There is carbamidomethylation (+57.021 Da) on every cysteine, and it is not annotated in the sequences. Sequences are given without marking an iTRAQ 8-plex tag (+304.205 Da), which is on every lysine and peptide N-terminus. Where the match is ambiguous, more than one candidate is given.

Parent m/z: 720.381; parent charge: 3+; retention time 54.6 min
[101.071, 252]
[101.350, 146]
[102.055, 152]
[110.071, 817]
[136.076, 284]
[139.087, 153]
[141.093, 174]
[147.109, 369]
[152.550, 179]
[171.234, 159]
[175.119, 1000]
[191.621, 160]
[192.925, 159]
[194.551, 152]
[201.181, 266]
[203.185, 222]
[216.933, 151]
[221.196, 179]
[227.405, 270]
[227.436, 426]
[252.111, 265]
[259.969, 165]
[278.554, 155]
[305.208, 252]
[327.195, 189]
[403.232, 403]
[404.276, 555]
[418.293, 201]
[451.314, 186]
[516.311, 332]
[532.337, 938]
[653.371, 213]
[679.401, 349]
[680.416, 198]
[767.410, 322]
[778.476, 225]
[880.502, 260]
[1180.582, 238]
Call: VQFVGDDDVLNHILDR
Chance of being right: 0.99
Modified residues: only the fixed ones
Elemental formula: C88[13C]7H151N26[15N]O30
Theoretical neutral mass: 2158.1325 Da
Share of listed intensity explained: 57%
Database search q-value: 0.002
Organism: Capra hircus
Observed mass: 2158.121 Da
Stretches of unproven order: G5-D8, L14-D15
Assignments:
101.071,imm Q
110.071,imm H
175.119,y1
252.111,internal NH
327.195,y5++
403.232,y3
404.276,b1
516.311,y4
532.337,b2
653.371,y5
679.401,b3
767.410,y6
778.476,b4
880.502,y7
1180.582,b8

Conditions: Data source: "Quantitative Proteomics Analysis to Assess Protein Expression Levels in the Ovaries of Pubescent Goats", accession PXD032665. Organism of origin: Capra hircus. The sample: strain: Anhui white goat; material: ovary; itraq mix: prepubertal and pubertal ovaries. The digestion used trypsin. Spectrometer: Q Exactive HF.